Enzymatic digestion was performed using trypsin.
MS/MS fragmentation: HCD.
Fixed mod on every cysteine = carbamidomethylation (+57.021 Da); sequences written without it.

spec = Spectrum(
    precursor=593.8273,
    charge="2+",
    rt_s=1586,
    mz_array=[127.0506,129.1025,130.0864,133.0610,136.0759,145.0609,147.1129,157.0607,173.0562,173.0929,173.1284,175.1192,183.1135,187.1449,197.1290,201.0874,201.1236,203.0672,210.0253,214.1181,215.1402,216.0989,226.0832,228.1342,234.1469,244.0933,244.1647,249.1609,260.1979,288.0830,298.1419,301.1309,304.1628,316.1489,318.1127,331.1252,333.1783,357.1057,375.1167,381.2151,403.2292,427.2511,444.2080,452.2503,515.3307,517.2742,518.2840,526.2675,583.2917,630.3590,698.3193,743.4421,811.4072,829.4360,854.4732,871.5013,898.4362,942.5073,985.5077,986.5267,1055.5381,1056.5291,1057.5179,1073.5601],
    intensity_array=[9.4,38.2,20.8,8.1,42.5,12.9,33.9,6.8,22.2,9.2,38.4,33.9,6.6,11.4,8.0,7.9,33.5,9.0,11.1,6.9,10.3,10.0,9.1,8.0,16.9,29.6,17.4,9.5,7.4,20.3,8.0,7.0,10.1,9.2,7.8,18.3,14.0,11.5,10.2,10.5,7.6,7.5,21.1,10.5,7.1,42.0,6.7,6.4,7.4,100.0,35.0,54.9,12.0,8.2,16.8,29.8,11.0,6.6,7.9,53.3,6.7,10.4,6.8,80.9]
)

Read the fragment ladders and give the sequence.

Taking the precursor at m/z 593.8273 with its charge of 2+, we get a neutral mass of 1185.640 Da.

With water plus a proton (19.018) as the starting point, the y ladder from the C-terminus reads:
y1 175.1192: +156.1014 = R
y2 304.1628: +129.0436 = E
y3 403.2292: +99.0664 = V
y4 517.2742: +114.0450 = N
y5 630.3590: +113.0848 = L/I
y6 743.4421: +113.0831 = L/I
y7 871.5013: +128.0592 = Q
y8 986.5267: +115.0254 = D
y9 1073.5601: +87.0334 = S
MH+ - last y ion: 113.09 = L/I

For the b series, read from the N-terminus and start from a proton (1.007):
b2 201.1236: +200.1163 = possibly L/I + S, or T + V (order not shown)
b3 316.1489: +115.0253 = D
b4 444.2080: +128.0591 = Q

With a calculated mass of 1185.635 Da, ISDQILNVER is the matched peptide. The ladders do not distinguish L from I.

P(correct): 99%
Matched peaks:
m/z 173.1284: a2
m/z 175.1192: y1
m/z 183.1135: b2-H2O
m/z 201.1236: b2
m/z 203.0672: SD internal
m/z 214.1181: NV internal
m/z 216.0989: DQ-CO internal
m/z 228.1342: LN internal
m/z 244.0933: DQ internal
m/z 298.1419: b3-H2O
m/z 304.1628: y2
m/z 316.1489: b3
m/z 331.1252: SDQ internal
m/z 403.2292: y3
m/z 427.2511: y7-H2O 2+
m/z 444.2080: b4
m/z 517.2742: y4
m/z 630.3590: y5
m/z 743.4421: y6
m/z 854.4732: y7-NH3
m/z 871.5013: y7
m/z 986.5267: y8
m/z 1056.5291: y9-NH3
m/z 1073.5601: y9
Probable second peptide in the scan: DGDSIDMAFSK, 2+, precursor 593.26. Ions: y1 147.1129, b2 173.0562, y2 234.1469, b3 288.0830, b4 375.1167, y3 381.2151, y4 452.2503, y5 583.2917, y6 698.3193, y7 811.4072, y8 898.4362